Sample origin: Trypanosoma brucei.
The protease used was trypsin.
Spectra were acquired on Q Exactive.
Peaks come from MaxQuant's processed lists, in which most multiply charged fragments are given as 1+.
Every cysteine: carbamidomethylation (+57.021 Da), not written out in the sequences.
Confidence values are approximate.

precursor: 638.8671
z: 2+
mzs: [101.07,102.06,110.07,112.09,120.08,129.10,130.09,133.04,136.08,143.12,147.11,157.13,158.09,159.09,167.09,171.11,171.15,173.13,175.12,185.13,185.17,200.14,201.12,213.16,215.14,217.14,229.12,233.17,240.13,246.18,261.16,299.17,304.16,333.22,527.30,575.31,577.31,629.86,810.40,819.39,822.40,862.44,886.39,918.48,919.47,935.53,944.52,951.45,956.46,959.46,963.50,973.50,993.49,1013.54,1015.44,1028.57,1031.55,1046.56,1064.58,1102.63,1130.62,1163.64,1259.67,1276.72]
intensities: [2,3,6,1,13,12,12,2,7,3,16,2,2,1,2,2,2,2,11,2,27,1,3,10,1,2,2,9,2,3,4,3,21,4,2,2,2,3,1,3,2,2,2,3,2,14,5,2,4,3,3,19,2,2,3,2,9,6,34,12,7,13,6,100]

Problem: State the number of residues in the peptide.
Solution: Length: 11 residues.

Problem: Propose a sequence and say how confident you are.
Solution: LVEGFRLESVK
Probability correct: 99%

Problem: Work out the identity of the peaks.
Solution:
- imm E, 102.06
- imm R-NH3, 112.09
- imm F, 120.08
- y_1-H2O, 129.10
- y_1-NH3, 130.09
- y_1, 147.11
- a_2, 185.17
- b_2, 213.16
- y_2, 246.18
- y_3, 333.22
- parent-H2O²⁺, 629.86
- y_8, 935.53
- b_8, 944.52
- b_9-H2O, 1013.54
- b_9, 1031.55
- y_9-H2O, 1046.56
- y_9, 1064.58
- a_10, 1102.63
- b_10, 1130.62
- y_10, 1163.64
- parent, 1276.72

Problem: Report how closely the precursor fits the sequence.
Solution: By calculation the m/z is 638.8666, which means an error of +0.8 ppm.

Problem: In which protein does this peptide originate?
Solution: adenylate cyclase (Tb07.2F2.270, Q57VK5), residues 434 to 444 (other genes whose proteins hold it: 4).